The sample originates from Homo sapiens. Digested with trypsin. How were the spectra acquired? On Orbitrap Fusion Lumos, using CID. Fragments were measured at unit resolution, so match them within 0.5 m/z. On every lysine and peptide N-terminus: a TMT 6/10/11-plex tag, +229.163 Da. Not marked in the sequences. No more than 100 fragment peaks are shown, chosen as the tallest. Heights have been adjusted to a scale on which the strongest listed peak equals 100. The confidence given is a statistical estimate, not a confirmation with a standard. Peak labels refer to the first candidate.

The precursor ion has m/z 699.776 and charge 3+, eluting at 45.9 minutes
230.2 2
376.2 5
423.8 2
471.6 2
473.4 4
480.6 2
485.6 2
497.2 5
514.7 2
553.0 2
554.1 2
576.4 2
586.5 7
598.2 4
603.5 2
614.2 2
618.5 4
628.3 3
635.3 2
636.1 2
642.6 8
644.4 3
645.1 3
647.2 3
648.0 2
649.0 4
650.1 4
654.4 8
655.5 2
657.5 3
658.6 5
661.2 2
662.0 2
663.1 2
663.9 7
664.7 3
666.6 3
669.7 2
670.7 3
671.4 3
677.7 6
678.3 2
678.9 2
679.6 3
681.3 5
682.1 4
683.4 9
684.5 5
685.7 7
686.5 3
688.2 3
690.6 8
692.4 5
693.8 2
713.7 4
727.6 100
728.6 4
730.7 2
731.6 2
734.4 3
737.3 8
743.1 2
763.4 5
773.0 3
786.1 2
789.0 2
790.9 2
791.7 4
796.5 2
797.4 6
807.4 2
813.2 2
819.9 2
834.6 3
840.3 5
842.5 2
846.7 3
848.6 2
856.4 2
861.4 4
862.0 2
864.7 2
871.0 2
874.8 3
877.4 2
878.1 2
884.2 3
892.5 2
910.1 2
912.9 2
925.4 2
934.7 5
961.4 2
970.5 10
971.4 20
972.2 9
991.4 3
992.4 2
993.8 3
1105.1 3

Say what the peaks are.
376.2 y1 +K, 846.7 y3 +LK, 993.8 y4 +F, 727.6 y8^2, 644.4 b4, 991.4 b7 +FLS, 683.4 b10^2 +IFL, 992.4 b7+i

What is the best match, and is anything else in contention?
TAQNFLSIFLKK (98%)